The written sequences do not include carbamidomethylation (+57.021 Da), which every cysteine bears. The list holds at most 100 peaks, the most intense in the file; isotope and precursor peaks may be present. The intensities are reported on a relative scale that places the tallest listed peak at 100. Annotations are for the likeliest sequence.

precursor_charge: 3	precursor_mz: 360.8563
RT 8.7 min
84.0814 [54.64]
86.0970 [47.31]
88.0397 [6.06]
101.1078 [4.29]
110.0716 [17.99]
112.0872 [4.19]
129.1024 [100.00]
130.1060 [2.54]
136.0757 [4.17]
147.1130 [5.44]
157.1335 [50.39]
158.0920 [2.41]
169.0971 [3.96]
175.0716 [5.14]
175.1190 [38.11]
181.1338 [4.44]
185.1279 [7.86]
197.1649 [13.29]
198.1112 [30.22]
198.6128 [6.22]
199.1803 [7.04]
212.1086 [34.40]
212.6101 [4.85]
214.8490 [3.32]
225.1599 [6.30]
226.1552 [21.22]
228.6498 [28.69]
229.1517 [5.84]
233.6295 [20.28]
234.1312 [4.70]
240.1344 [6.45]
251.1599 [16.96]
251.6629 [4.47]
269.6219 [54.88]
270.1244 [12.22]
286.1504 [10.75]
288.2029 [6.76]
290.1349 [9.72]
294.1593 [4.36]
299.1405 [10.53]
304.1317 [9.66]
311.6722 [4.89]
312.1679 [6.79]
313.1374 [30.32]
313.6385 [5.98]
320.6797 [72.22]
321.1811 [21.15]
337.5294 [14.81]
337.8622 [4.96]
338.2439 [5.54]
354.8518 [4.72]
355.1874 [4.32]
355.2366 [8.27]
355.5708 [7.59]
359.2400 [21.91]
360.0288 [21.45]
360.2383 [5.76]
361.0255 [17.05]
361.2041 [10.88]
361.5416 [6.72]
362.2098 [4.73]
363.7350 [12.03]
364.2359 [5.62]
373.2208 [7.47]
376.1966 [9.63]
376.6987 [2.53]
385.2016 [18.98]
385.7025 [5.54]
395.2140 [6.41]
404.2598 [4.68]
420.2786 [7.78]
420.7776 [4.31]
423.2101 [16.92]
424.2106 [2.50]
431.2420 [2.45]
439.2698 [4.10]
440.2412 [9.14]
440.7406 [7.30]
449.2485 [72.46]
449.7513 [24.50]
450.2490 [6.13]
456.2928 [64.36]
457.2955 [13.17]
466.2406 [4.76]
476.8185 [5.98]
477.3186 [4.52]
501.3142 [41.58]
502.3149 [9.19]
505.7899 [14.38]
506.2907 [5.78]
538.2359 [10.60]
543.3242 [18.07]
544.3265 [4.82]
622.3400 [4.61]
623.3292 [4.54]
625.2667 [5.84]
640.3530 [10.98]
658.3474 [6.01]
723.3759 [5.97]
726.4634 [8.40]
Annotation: 175.12 = y1, 288.20 = y2, 359.24 = y3, 456.29 = y4, 228.65 = y4++, 543.32 = y5, 658.35 = y6, 286.15 = b2, 423.21 = b3, 212.11 = b3++, 538.24 = b4, 269.62 = b4++, 625.27 = b5, 313.14 = b5++, 158.09 = y1-NH3, 439.27 = y4-NH3, 304.13 = b5-H2O++, 395.21 = a3, 354.85 = prec-H2O+++, 157.13 = internal AL-CO, 169.10 = internal PA, 185.13 = internal AL, 86.10 = immonium L/I, 88.04 = immonium D, 110.07 = immonium H, 112.09 = immonium R-NH3, 212.61 = b3++ M+1, 229.15 = y4++ M+1, 270.12 = b4++ M+1, 313.64 = b5++ M+1, 355.19 = prec-H2O+++ M+1, 424.21 = b3 M+1, 457.30 = y4 M+1, 544.33 = y5 M+1
Candidates:
* REHDSPALR: secure, 99%
Calculated mass: 1079.5472 Da; Matched intensity: 39%; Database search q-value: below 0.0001; Measured neutral mass: 1079.547 Da; Order taken from the database: R1-E2

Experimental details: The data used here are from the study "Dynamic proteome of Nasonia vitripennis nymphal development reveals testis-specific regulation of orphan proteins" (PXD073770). This one is from Nasonia vitripennis. Proteins were digested with trypsin. The instrument used was Q Exactive HF.